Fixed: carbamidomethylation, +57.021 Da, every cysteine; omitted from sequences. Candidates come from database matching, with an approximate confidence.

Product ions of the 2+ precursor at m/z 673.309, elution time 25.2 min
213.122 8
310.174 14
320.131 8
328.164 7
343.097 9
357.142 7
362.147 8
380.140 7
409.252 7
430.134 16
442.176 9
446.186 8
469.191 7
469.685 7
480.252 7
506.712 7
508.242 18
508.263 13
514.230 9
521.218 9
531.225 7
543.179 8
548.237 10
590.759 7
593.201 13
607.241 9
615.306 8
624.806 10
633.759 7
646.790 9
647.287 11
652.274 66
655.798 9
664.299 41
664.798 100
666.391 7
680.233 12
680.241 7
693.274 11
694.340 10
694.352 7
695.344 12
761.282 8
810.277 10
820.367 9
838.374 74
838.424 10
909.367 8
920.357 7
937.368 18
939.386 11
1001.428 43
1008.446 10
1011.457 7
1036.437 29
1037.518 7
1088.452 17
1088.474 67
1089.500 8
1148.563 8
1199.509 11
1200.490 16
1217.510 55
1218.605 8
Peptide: KESYSVY(ph)VYK
Estimated probability: 99%
Could also be: none in contention
PTMs: phosphorylation on Y7
Monoisotopic mass: 1344.6003 Da
Matched intensity: 63%
Measured neutral mass: 1344.603 Da
Fragment matches:
* 664.798 = prec-NH3^2+
* 838.374 = y6
* 1088.474 = y8
* 652.274 = y4
* 1217.510 = y9
* 1001.428 = y7
* 664.299 = prec-H2O^2+
* 1036.437 = b8
* 508.242 = b4
* 937.368 = b7
* 430.134 = SVY(ph) internal
* 1200.490 = y9-NH3
* 310.174 = y2
* 593.201 = YSVY(ph) internal
* 1199.509 = b9
* 694.340 = b6
* 1008.446 = a8
* 820.367 = y6-H2O
* 442.176 = VY(ph)V internal
* 469.191 = b7^2+
* 409.252 = y3
* 920.357 = b7-NH3

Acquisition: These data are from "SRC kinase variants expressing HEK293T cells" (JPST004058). Species of origin: Homo sapiens. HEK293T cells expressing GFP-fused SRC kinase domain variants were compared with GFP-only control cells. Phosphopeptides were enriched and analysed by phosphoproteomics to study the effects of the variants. The sample: strain: HEK293T; material: cell lysate; extract: TiO2 phosphopeptide enrichment. Digested with trypsin.